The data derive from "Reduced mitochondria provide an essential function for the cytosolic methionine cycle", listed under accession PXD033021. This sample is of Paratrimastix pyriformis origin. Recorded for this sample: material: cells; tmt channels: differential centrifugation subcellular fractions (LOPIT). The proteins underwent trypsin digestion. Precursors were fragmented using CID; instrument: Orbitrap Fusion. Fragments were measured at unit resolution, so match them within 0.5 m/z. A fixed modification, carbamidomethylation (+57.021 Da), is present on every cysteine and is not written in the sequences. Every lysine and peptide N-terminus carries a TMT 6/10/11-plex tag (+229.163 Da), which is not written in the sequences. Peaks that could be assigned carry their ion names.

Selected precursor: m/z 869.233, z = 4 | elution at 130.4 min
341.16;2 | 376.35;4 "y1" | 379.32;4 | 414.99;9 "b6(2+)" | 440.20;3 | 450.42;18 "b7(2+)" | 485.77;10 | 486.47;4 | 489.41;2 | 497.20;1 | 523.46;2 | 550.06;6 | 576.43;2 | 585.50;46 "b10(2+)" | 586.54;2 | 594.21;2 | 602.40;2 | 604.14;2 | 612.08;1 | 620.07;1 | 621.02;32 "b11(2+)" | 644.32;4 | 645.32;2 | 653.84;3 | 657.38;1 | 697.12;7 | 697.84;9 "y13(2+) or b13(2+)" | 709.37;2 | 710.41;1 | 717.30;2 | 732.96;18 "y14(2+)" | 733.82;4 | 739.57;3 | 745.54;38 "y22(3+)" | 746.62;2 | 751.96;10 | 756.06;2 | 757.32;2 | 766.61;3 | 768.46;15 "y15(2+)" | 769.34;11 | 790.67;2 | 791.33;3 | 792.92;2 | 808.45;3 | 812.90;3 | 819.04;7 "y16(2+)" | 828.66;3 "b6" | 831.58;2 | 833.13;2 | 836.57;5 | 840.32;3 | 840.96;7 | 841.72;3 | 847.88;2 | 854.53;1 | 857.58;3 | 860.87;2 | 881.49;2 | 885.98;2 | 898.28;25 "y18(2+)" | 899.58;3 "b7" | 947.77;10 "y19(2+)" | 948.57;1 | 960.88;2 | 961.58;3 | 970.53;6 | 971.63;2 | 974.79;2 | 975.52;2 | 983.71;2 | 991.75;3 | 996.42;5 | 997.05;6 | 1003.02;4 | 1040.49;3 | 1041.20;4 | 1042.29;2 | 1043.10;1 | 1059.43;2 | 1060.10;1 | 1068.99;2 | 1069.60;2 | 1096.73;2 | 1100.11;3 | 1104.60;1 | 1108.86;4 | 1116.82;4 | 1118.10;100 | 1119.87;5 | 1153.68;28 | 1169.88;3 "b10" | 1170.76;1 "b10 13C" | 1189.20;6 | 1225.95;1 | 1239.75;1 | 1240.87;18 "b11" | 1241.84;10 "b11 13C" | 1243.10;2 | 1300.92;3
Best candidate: FAPVIAAAQAAPGWVGTTAAPTAAGQAAAAAHK, near certain
Modified residues: only the fixed ones | Chemical formula: C152[13C]8H251N41[15N]2O43 | Calculated monoisotopic mass: 3472.8985 Da | Explained intensity: 42% | Bonds covered: 10 of 32 | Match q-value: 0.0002 | From protein: Hydroxylamine reductase (PAPYR_324, A0ABQ8UZS3) | Protein's organism: Paratrimastix pyriformis